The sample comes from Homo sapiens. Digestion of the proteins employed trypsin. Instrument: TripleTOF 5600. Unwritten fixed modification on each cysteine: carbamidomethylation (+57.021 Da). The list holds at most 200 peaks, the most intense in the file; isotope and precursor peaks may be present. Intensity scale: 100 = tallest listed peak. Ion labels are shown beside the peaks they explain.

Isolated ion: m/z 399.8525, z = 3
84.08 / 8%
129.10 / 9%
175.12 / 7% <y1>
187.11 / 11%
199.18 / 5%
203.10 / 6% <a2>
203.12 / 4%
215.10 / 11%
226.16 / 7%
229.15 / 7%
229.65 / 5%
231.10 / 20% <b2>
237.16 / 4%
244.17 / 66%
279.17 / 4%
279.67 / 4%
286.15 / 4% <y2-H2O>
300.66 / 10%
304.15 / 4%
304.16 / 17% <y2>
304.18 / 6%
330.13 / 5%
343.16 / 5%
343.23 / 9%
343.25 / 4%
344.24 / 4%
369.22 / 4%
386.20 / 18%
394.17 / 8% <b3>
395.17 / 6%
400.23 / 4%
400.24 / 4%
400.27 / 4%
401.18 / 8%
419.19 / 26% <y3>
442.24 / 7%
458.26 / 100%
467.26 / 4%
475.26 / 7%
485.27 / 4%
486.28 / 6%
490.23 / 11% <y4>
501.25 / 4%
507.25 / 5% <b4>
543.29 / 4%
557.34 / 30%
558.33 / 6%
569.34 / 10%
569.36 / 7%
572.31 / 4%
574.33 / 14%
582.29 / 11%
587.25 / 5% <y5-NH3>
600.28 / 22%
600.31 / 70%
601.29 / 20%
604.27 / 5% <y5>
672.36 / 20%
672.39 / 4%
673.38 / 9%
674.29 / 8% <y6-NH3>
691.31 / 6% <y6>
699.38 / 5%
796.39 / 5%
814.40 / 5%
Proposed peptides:
1) TEYLSNADER, 0.99
PTMs: none
From protein: Cytoplasmic dynein 1 heavy chain 1 (DYNC1H1, Q14204)